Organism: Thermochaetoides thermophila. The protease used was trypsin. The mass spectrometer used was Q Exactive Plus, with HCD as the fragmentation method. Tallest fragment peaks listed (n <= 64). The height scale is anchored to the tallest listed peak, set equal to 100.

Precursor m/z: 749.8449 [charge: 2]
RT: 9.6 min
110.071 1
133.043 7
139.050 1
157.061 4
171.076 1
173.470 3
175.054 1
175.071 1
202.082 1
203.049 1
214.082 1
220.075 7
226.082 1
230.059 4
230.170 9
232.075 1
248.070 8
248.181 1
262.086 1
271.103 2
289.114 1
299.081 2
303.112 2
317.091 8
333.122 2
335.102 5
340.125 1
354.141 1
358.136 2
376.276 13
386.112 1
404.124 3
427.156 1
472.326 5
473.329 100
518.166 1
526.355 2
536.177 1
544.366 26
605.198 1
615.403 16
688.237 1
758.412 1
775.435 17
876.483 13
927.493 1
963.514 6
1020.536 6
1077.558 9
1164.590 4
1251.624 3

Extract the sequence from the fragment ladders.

The precursor is at m/z 749.8449, its charge is 2+, and its neutral mass is 1497.675 Da.

y series, reading in from the C-terminus, initial value water plus a proton (19.018):
y1 376.276: +357.258 = K(+229.16)
y2 473.329: +97.053 = P
y3 544.366: +71.037 = A
y4 615.403: +71.037 = A
y5 775.435: +160.032 = C(+57.02)
y6 876.483: +101.048 = T
y7 963.514: +87.031 = S
y8 1020.536: +57.022 = G
y9 1077.558: +57.022 = G
y10 1164.590: +87.032 = S
y11 1251.624: +87.034 = S
MH+ - last y ion: 247.06 = a gap (could be C(+57.02) + S, in either order)

b ladder, starting at 1.007 for a proton, read from the N-terminus:
b2 248.070: +247.063 = a gap (could be C(+57.02) + S, in either order)
b3 335.102: +87.032 = S
b? 536.177: +201.075 = a gap (could be N + S, in either order)

Putting the steps together: [247.063]SSGGSTC(+57.02)AAPK(+229.16). This is not a full sequence.

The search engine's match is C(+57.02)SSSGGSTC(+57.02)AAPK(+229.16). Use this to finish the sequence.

C(+57.02)S accounts for the 247.063 gap (calc. 247.063).
Calculated mass 1497.675 Da; observed 1497.675 Da.

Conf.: near certain, 99%
Ions assigned: 473.33 [y2]; 544.37 [y3]; 775.44 [y5]; 615.40 [y4]; 376.28 [y1]; 876.48 [y6]; 230.17 [cleaved tag]; 1077.56 [y9]; 248.07 [b2]; 317.09 [b3-H2O]; 133.04 [a1]; 220.08 [a2]; 1020.54 [y8]; 963.51 [y7]; 335.10 [b3]; 157.06 [int SS-H2O]; 1164.59 [y10]; 230.06 [b2-H2O]; 404.12 [b4-H2O]; 1251.62 [y11]; 303.11 [int C(+57.02)AA]; 333.12 [int TC(+57.02)A]; 526.36 [y3-H2O]; 289.11 [int SSGG]; 262.09 [int TC(+57.02)]; 518.17 [b6-H2O]; 605.20 [b7-H2O]; 536.18 [b6]; 175.07 [int SS]; 202.08 [int SGG]; 232.08 [int C(+57.02)A]; 758.41 [y5-NH3]